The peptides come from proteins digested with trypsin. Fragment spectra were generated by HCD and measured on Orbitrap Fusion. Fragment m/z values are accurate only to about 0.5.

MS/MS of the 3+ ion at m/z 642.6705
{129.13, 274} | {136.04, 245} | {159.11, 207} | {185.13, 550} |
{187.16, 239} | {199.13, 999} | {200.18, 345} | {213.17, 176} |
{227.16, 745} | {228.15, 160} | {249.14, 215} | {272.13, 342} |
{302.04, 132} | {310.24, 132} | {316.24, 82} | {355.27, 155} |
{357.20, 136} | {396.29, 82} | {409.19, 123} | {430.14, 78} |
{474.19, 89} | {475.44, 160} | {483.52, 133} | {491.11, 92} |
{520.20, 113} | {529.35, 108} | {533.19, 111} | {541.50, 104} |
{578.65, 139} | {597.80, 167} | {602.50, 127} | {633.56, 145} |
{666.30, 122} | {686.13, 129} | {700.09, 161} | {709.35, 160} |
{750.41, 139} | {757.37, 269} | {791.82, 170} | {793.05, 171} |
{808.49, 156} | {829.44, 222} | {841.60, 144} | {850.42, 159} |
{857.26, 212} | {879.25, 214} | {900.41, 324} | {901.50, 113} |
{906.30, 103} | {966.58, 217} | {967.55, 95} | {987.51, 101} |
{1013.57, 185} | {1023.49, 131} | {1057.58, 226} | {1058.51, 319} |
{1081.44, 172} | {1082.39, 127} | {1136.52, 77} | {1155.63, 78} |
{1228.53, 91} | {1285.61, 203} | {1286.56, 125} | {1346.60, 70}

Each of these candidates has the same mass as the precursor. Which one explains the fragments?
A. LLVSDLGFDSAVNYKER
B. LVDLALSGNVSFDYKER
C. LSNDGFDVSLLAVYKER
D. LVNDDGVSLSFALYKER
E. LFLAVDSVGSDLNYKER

A, i.e. LLVSDLGFDSAVNYKER. Matched b and y ions stand at 14 for A, 3 for B, 1 for C, 3 for D and 4 for E.

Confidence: firm
Peak annotations:
- a2, 199.13
- b2, 227.16
- y13^2, 757.37
- immonium Y, 136.04
- y8, 966.58
- y7, 879.25
- y11, 1285.61
- y9, 1081.44
- y12^2, 700.09
- y5, 709.35
- y15^2, 850.42
- y6, 808.49
- y5^2 or y9-H2O^3, 355.27
- y9 13C, 1082.39
- y11 13C, 1286.56
- b13^2, 666.30
- y9^2, 541.50
- y8 13C, 967.55
- y10, 1228.53